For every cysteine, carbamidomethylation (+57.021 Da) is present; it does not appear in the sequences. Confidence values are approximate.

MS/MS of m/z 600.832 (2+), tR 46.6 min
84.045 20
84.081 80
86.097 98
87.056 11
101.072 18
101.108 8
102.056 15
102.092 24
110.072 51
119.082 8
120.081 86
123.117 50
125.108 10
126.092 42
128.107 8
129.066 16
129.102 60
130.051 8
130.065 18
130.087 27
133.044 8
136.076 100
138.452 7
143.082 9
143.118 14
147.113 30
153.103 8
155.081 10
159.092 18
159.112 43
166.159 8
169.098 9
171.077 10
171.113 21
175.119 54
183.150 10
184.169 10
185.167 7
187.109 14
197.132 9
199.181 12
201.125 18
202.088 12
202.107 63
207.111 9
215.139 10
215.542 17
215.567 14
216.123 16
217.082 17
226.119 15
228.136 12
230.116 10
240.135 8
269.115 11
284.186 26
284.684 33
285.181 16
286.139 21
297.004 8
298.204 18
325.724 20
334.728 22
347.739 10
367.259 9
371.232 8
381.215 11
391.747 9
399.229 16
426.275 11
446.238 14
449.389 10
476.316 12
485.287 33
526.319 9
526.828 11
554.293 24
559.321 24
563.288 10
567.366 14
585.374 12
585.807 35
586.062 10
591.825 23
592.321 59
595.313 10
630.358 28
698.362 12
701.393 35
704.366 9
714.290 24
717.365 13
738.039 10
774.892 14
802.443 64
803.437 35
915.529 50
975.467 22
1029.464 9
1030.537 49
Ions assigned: 84.045 is imm(E-H2O), 84.081 is imm(K-NH3), 86.097 is imm(L/I), 101.108 is imm(K), 102.056 is imm(E), 143.118 is a1, 171.113 is b1, 175.119 is y1, 269.115 is b2-NH3, 286.139 is b2, 371.232 is a3, 381.215 is b3-H2O, 399.229 is b3, 446.238 is y4, 559.321 is y5, 591.825 is precursor-H2O++, 592.321 is precursor-NH3++, 630.358 is y6, 701.393 is y7, 802.443 is y8, 915.529 is y9
Putative IDs:
- [Acetyl]-KDITAALAAER [high, 90%]
Chemical formula: C51H89N15O18 | Explained intensity: 30% | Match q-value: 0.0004 | Source protein: Dynamin-1 (Dnm1, P39053) | Location: 246-256

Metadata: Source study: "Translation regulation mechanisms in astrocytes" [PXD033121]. The sample material stems from Mus musculus. Enzyme: trypsin. The instrument in this experiment was Q Exactive HF; ions were fragmented by HCD.